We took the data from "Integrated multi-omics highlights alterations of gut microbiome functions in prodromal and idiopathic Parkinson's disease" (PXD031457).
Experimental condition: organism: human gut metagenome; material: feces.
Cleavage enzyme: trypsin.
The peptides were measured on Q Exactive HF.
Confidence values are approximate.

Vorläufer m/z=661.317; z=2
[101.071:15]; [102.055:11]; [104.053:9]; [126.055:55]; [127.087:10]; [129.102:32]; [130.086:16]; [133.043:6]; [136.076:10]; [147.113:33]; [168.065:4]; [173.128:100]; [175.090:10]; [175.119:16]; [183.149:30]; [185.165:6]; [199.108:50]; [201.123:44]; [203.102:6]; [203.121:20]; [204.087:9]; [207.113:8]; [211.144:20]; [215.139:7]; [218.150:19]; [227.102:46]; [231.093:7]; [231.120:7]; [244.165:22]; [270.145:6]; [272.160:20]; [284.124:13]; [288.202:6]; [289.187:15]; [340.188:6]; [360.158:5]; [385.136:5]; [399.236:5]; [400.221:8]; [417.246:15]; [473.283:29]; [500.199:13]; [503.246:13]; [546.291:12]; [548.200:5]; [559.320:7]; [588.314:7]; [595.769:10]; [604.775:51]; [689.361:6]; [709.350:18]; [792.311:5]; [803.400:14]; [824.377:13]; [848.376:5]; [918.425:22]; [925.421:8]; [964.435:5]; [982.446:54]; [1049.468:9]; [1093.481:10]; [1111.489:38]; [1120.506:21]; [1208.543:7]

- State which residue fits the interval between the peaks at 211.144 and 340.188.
  Taking the difference yields 129.044, in agreement with glutamate (E), residue mass 129.043.

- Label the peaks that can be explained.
  147.113,y1 +K
218.150,y2 +A
289.187,y3 +A
417.246,y4 +Q
546.291,y5 +E
709.350,y6 +Y
824.377,y7 +D
925.421,y8 +T
982.446,y9 +G
1111.489,y10 +E
1208.543,y11 +P
604.775,y11++
211.144,b2 +LP
340.188,b3 +E
129.102,y1-H2O
130.086,y1-NH3
201.123,y2-NH3
272.160,y3-NH3
399.236,y4-H2O
400.221,y4-NH3
964.435,y9-H2O
1093.481,y10-H2O
595.769,y11-H2O++
183.149,a2
199.108,internal PE-CO
227.102,internal PE
284.124,internal PEG
500.199,internal PEGTD
101.071,immonium Q
102.055,immonium E
136.076,immonium Y

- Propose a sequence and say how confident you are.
  LPEGTDYEQAAK
Confidence: 0.99